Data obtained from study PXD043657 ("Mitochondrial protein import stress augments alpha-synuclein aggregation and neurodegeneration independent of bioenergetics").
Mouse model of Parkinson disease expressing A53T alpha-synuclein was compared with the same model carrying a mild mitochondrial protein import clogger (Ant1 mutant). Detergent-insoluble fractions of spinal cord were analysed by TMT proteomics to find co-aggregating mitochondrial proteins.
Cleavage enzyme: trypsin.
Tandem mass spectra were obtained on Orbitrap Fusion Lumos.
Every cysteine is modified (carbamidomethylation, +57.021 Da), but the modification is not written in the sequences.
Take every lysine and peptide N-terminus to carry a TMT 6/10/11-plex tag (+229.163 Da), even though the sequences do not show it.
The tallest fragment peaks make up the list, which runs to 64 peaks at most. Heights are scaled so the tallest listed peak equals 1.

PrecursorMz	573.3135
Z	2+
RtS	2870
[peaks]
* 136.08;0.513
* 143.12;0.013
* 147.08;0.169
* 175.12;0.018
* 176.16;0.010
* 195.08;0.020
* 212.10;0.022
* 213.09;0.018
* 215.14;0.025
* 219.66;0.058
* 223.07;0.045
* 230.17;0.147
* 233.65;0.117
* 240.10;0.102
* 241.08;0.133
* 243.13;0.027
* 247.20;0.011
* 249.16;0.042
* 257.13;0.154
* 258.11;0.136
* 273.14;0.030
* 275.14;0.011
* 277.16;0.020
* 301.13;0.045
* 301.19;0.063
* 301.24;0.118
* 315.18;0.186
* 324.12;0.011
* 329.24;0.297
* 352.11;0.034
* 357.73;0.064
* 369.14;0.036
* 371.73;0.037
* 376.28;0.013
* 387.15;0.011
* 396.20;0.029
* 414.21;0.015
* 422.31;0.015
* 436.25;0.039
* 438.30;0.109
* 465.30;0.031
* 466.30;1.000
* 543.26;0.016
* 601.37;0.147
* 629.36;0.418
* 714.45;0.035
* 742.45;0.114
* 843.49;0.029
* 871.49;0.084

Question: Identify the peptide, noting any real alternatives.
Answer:
#1 VHYLEQQ, 98%

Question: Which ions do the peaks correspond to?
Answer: 136.08 Imm-Y; 147.08 y1; 215.14 int. LE-CO; 230.17 tag ion; 243.13 int. LE; 249.16 int. YL-CO; 257.13 y2-H2O; 258.11 y2-NH3; 273.14 int. HY-CO; 275.14 y2; 277.16 int. YL; 301.13 int. HY; 301.24 a1; 329.24 b1; 371.73 b4^2; 387.15 y3-NH3; 414.21 int. HYL; 436.25 b5^2; 438.30 a2; 466.30 b2; 543.26 int. HYLE; 601.37 a3; 629.36 b3; 714.45 a4; 742.45 b4; 843.49 a5; 871.49 b5

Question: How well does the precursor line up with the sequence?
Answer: Calc. m/z 573.3113, error +3.9 ppm.

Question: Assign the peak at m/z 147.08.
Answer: m/z: 147.08 | Ion: y1 | Description: the last residue (Q), charge 1+

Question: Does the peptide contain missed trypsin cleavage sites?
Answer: No missed sites.

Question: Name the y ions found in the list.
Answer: y1 and y2.